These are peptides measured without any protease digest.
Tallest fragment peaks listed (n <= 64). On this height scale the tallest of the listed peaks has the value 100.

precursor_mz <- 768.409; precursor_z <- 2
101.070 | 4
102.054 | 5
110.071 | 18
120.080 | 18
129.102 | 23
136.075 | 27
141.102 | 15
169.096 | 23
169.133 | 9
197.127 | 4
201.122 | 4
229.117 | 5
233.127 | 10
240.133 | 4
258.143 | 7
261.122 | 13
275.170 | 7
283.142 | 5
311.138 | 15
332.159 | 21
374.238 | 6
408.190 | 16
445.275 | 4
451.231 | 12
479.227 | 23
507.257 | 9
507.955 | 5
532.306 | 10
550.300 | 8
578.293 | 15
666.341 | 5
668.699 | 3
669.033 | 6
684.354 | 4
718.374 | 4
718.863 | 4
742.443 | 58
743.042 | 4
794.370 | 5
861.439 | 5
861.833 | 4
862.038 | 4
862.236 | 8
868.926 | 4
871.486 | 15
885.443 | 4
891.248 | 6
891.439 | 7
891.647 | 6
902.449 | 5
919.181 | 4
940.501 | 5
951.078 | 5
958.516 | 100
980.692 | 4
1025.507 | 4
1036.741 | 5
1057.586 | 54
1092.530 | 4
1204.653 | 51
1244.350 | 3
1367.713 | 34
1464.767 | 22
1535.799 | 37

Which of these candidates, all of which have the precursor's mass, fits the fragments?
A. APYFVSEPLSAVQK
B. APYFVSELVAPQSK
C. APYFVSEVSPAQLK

(A)
The b and y ions that match come to 16 for A, 13 for B and 13 for C.

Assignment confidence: high
Labelled peaks:
- 101.070: Imm-Q
- 102.054: Imm-E
- 120.080: Imm-F
- 129.102: y1-H2O
- 136.075: Imm-Y
- 141.102: a2
- 169.096: b2
- 201.122: internal LS
- 233.127: internal PY-CO
- 258.143: y2-NH3
- 261.122: internal PY
- 275.170: y2
- 283.142: internal YF-CO
- 311.138: internal YF
- 332.159: b3
- 374.238: y3
- 408.190: internal PYF
- 445.275: y4
- 451.231: a4
- 479.227: b4
- 507.257: internal PYFV
- 532.306: y5
- 550.300: a5
- 578.293: b5
- 742.443: y7
- 794.370: b7
- 871.486: y8
- 940.501: y9-H2O
- 958.516: y9
- 1057.586: y10
- 1204.653: y11
- 1367.713: y12
- 1464.767: y13
- 1535.799: precursor